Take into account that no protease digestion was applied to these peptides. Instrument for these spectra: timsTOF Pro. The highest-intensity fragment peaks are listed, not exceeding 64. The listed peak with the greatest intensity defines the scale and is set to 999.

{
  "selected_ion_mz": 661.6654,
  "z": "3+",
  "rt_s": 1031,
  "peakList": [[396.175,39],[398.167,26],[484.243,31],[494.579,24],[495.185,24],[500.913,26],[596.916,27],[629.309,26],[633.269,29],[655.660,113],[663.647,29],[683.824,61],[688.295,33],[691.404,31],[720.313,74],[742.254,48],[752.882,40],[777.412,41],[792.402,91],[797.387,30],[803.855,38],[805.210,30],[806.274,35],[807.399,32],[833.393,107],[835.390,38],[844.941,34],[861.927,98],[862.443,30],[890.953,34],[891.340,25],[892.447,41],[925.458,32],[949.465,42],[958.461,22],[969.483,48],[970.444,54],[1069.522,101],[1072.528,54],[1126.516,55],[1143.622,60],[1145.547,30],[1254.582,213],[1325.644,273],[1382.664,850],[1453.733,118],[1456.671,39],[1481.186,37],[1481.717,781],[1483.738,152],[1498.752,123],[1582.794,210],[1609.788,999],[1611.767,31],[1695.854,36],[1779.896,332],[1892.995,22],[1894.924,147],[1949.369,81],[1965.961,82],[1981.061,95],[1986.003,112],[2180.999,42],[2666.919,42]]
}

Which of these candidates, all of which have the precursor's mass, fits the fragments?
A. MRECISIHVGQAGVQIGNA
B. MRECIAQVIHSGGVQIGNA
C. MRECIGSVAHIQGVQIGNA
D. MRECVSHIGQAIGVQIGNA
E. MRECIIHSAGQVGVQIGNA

Selected: A, MRECISIHVGQAGVQIGNA.

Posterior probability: 99%
Labelled peaks: {"b5": 633.269, "parent-H2O+++": 655.660, "b6": 720.313, "b7": 833.393, "b16++": 861.927, "b8": 970.444, "b9": 1069.522, "b11": 1254.582, "b12": 1325.644, "b13": 1382.664, "a14": 1453.733, "b14": 1481.717, "b15": 1609.788, "y17": 1695.854, "b17": 1779.896}